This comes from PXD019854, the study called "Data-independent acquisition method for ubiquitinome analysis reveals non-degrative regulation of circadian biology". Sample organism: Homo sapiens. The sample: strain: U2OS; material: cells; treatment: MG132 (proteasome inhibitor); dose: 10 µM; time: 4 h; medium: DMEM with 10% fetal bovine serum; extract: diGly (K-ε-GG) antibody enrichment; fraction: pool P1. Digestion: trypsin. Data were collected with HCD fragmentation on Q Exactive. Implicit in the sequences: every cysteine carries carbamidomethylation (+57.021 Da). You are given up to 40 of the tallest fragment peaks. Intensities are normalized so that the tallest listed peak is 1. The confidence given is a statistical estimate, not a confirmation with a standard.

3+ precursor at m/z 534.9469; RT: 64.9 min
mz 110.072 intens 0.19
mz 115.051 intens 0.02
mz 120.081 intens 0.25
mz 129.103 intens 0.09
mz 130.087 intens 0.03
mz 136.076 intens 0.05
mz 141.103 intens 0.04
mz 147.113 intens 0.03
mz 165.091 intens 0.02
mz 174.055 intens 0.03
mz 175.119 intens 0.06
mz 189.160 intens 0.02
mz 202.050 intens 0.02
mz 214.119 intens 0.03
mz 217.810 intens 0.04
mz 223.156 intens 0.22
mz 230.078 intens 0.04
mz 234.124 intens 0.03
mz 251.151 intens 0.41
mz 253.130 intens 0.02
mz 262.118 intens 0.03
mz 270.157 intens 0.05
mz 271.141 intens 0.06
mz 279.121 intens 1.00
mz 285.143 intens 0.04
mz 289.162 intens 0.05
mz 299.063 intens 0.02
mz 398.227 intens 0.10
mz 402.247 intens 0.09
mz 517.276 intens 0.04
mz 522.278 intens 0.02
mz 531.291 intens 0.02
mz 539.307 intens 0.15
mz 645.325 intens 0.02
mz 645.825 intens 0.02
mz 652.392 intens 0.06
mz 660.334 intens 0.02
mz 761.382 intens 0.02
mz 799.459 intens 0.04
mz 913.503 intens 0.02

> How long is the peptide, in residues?
The peptide is 12 residues long.

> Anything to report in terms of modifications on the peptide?
Yes, namely a diglycine remnant of ubiquitin on K2.

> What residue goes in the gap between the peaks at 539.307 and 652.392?
Between the peaks lies a gap of 113.085, matching leucine or isoleucine (L/I), for which the residue mass is 113.084.

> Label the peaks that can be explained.
175.119: y1 | 289.162: y2 | 402.247: y3 | 539.307: y4 | 270.157: y4^2 | 652.392: y5 | 799.459: y6 | 913.503: y7 | 645.325: y10^2 | 522.278: y4-17 | 110.072: H immonium | 120.081: F immonium | 645.825: y10^2 iso1

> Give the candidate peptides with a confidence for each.
AK(+114.04)DNFNFLHLNR
Probability correct: 90%

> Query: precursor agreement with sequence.
Error in ppm: +7.9 (calculated m/z 534.9427).

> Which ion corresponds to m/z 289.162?
Ion: y2. m/z: 289.162. Corresponds to the last 2 residues (NR), charge 1+.

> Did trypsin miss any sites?
No site was missed.